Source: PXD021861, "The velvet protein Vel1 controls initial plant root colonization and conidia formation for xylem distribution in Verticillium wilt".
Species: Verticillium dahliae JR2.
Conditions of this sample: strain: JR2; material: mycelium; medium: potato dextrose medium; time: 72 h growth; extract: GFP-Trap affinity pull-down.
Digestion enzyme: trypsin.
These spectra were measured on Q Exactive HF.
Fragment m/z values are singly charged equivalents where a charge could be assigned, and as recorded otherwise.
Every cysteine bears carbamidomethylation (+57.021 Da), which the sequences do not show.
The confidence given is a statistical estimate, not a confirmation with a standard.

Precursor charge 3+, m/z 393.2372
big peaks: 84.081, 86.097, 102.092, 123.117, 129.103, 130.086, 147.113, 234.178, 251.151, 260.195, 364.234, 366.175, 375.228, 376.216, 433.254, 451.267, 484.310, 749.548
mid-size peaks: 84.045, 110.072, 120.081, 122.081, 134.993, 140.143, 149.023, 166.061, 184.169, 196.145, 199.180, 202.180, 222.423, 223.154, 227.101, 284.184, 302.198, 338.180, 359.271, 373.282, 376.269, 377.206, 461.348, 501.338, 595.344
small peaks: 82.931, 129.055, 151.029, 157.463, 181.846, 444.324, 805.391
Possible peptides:
#1 IHLSPEQLLK, secure, 99%
Chemical formula: C54H92N14O15
Calculated monoisotopic mass: 1176.6867 Da
Precursor mass error: +2.6 ppm
Backbone bonds with an ion: 7 of 9
What each peak is: b4+ at 451.267, b2+ at 251.151, y1+ at 147.113, immonium L/I at 86.097, y2+ at 260.195, b4-H2O+ at 433.254, y4-NH3+ at 484.310, y1-NH3+ at 130.086, b3+ at 364.234, y1-H2O+ at 129.103, immonium K-NH3 at 84.081, y3+ at 373.282, immonium E-H2O at 84.045, PE internal at 227.101, y4+ at 501.338, a2+ at 223.154, immonium H at 110.072